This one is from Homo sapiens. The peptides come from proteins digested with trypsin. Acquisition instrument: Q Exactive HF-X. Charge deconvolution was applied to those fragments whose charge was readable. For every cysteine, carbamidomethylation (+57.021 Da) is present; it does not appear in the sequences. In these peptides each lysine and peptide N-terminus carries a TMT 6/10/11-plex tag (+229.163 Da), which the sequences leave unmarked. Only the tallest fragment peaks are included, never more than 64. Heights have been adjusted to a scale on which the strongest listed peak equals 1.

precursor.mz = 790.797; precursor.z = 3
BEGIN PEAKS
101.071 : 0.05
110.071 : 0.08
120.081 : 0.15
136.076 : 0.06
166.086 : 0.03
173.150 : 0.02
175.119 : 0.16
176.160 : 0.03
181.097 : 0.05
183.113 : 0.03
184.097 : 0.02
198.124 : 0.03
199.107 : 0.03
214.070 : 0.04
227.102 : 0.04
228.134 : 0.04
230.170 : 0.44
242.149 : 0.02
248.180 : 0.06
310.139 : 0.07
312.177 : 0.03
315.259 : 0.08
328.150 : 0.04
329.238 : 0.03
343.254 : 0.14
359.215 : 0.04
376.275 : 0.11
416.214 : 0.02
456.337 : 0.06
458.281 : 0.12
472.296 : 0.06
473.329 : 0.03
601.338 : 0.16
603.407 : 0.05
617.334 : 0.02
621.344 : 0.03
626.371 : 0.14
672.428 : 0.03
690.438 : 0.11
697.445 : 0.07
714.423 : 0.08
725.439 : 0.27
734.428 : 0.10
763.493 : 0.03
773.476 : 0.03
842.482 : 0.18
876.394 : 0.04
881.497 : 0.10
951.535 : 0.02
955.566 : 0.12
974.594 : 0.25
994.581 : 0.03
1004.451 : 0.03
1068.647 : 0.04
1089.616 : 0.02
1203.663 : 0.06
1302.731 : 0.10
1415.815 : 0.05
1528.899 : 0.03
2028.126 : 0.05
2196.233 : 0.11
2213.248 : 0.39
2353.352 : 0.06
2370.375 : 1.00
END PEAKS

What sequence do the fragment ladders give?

Precursor (3+) at m/z 790.797: neutral mass 2369.369 Da.

y ladder, starting at 19.018 for water plus a proton, read from the C-terminus:
y1 175.119: +156.101 = R
y? 617.334: +442.215 = a stretch that the mass alone does not identify
y? 974.594: +357.260 = K(+229.16)
y? 1089.616: +115.022 = D
y? 1203.663: +114.047 = N
y? 1302.731: +99.068 = V
y? 1415.815: +113.084 = L/I
y? 1528.899: +113.084 = L/I
y? 2028.126: +499.227 = a stretch that the mass alone does not identify
Whole peptide (MH+) minus the last y ion: 342.25 = L/I with the terminal +229.16

Series: b; read from: N-terminus; start: a proton (1.007):
b1 343.254: +342.247 = L/I with the terminal +229.16
b2 472.296: +129.042 = E
b3 601.338: +129.042 = E
b4 714.423: +113.085 = L/I
b5 842.482: +128.059 = Q
b6 955.566: +113.084 = L/I
b7 1068.647: +113.081 = L/I

From these steps alone: LEELQLLVNDK[442.215]R. Read L as L or I.

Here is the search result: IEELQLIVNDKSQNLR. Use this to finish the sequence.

442.215: SQNL, 442.218 by calculation
Its calculated mass is 2369.368 Da, and the precursor gives 2369.369.

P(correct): 99%
Ion assignments:
- 175.119: y1
- 617.334: y5
- 974.594: y6
- 1089.616: y7
- 1203.663: y8
- 1302.731: y9
- 1415.815: y10
- 1528.899: y11
- 2028.126: y15
- 343.254: b1
- 472.296: b2
- 601.338: b3
- 714.423: b4
- 842.482: b5
- 955.566: b6
- 1068.647: b7
- 315.259: a1
- 2370.375: precursor
- 101.071: Q immonium
- 230.170: whole tag